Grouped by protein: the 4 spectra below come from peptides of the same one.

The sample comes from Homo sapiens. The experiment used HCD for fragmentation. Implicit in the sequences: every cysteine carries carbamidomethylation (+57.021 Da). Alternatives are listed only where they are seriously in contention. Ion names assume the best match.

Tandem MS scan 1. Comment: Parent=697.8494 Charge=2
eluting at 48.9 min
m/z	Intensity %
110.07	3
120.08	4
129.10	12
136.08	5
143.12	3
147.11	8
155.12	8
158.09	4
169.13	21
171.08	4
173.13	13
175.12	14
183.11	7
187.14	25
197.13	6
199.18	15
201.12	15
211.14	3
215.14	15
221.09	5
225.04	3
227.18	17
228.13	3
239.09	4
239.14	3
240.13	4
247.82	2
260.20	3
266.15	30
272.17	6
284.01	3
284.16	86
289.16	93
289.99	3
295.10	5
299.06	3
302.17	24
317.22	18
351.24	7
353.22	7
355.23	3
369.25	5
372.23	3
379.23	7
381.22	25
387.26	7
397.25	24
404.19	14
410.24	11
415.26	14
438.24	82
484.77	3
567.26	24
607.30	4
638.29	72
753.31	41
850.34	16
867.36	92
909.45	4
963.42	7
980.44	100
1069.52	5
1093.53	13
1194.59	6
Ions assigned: y1 +R (175.12); y3 +GG (289.16); y4 +D (404.19); y5 +Y (567.26); y6 +A (638.29); y7 +D (753.31); y8 +N (867.36); y9 +L (980.44); y10 +I (1093.53); y11 +T (1194.59); b2 +IS (201.12); b3 +T (302.17); b4 +I (415.26); y1-NH3 (158.09); y8-NH3 (850.34); y9-NH3 (963.42); b2-H2O (183.11); b3-H2O (284.16); b4-H2O (397.25); a2 (173.13); a4 (387.26); internal TI-CO (187.14); internal TI-H2O (197.13); internal IL-CO (199.18); internal TI (215.14); internal IL (227.18); internal LN (228.13); imm Y (136.08)
Interpretation: ISTILNDAYDGGR (99%)

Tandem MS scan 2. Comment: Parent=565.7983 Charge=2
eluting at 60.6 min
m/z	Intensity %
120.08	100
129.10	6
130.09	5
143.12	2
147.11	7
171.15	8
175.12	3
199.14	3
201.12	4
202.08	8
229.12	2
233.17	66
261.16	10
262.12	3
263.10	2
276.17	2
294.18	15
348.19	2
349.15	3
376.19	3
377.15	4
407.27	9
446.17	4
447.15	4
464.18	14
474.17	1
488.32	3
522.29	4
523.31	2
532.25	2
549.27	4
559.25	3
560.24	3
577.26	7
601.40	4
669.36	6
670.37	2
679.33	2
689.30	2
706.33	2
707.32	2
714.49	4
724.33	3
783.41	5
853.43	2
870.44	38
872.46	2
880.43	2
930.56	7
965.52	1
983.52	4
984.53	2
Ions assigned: y1 +K (147.11); y2 +F (294.18); y3 +I (407.27); y4 +D (522.29); y5 +F (669.36); y6 +N (783.41); y7 +S (870.44); y8 +L (983.52); b2 +FL (261.16); b3 +S (348.19); b6 +NFD (724.33); y1-H2O (129.10); y1-NH3 (130.09); y2-H2O (276.17); y8-H2O (965.52); a2 (233.17); internal LS (201.12); internal SN (202.08); internal DI (229.12); internal NF (262.12); internal FD (263.10); internal SNF (349.15); internal FDI (376.19); internal NFD (377.15); internal SNFD (464.18); imm F (120.08)
Interpretation: FLSNFDIFK (99%)

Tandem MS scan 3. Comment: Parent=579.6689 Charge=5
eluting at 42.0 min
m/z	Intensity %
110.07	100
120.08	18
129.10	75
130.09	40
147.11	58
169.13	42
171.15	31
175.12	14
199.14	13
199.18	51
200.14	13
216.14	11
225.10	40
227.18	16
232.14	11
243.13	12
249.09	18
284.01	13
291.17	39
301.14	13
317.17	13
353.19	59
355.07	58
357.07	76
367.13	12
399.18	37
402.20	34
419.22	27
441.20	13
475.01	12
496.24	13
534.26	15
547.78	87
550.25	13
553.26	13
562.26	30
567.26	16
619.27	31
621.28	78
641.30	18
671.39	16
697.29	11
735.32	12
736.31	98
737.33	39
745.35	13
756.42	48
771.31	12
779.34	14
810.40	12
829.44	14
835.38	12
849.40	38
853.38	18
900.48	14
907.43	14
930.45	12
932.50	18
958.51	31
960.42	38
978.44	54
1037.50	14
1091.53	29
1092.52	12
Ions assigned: y1 +K (147.11); y3 +SG (291.17); y4 +Q (419.22); y5 +D (534.26); y6 +S (621.28); y7 +N(deam) (736.31); y8 +L (849.40); y9 +E (978.44); y10 +I (1091.53); y13++ +FNH (745.35); y15+++ +PA (553.26); b2 +KS (216.14); b3 +H (353.19); b9 (907.43); b11++ +TD (562.26); b12++ +N (619.27); y1-H2O (129.10); y1-NH3 (130.09); y4-NH3 (402.20); y9-H2O (960.42); b10-NH3++ (496.24); internal SH (225.10); internal IE (243.13); internal FNH (399.18); internal PVED (441.20); imm H (110.07); imm F (120.08)
Interpretation: KSHPVEDGGTDNPAFNHIELN(deam)SDQSGK (99%)

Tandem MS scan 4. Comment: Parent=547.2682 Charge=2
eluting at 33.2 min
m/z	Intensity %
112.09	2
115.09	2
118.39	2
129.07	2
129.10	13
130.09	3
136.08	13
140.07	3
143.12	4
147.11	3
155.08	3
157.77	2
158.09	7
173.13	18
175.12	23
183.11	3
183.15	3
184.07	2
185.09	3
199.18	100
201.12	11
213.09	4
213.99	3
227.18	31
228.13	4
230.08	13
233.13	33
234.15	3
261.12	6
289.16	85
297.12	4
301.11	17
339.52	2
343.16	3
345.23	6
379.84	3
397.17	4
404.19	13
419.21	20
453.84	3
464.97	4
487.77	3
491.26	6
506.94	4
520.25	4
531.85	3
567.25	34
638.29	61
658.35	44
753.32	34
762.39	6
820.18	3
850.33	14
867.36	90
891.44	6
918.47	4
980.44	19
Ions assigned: y1 +R (175.12); y3 +GG (289.16); y4 +D (404.19); y5 +Y (567.25); y6 +A (638.29); y7 +D (753.32); y8 +N (867.36); y9 +L (980.44); b2 +IL (227.18); y1-NH3 (158.09); y8-NH3 (850.33); a2 (199.18); internal LN (228.13); internal ND (230.08); internal NDA (301.11); internal LND (343.16); imm R-NH3 (112.09); imm Y (136.08)
Interpretation: ILNDAYDGGR (99%)

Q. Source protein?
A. Sodium-coupled monocarboxylate transporter 1 (SLC5A8, Q8N695).

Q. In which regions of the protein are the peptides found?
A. ISTILNDAYDGGR (214-226), ILNDAYDGGR (217-226), FLSNFDIFK (561-569), KSHPVEDGGTDNPAFNHIELNSDQSGK (578-604).

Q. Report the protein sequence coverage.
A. 49 of the 610 residues, or 8%.